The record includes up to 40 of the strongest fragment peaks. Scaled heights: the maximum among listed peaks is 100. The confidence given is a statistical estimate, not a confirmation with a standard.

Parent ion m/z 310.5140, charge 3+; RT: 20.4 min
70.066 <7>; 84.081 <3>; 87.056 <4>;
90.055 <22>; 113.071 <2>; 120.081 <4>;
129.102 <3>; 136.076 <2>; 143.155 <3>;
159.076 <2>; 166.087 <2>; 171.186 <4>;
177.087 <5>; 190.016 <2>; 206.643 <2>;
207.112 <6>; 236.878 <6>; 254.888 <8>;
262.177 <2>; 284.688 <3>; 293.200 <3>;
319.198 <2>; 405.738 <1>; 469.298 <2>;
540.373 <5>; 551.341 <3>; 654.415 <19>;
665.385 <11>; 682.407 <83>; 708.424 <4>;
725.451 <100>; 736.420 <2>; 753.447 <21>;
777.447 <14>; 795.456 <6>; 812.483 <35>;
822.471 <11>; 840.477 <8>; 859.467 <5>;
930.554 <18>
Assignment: RVRGVNASA, confident
PTMs: none
Formula: C37H68N16O12
Calculated monoisotopic mass: 928.5203 Da
Source protein: Spectrin beta chain, non-erythrocytic 1 (SPTBN1, Q01082)
Position in protein: 583-591
Species: Homo sapiens
Neutral mass: 928.520 Da
Assignments:
| m/z | ion |
|---|---|
| 90.055 | y1 |
| 177.087 | y2 |
| 206.643 | b3++ |
| 469.298 | b4 |
| 284.688 | b5++ |
| 682.407 | b6 |
| 753.447 | b7 |
| 840.477 | b8 |
| 159.076 | y2-H2O |
| 120.081 | b2-NH3++ |
| 551.341 | b5-NH3 |
| 665.385 | b6-NH3 |
| 736.420 | b7-NH3 |
| 822.471 | b8-H2O |
| 654.415 | a6 |
| 725.451 | a7 |
| 812.483 | a8 |
| 87.056 | immonium N |

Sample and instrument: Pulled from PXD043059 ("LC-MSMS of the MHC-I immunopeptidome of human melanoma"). The sample material stems from Homo sapiens. Experimental condition: extract: MHC class I immunoprecipitated peptides. Which protease was used? None; the peptides were measured undigested. Spectra from orbitrap.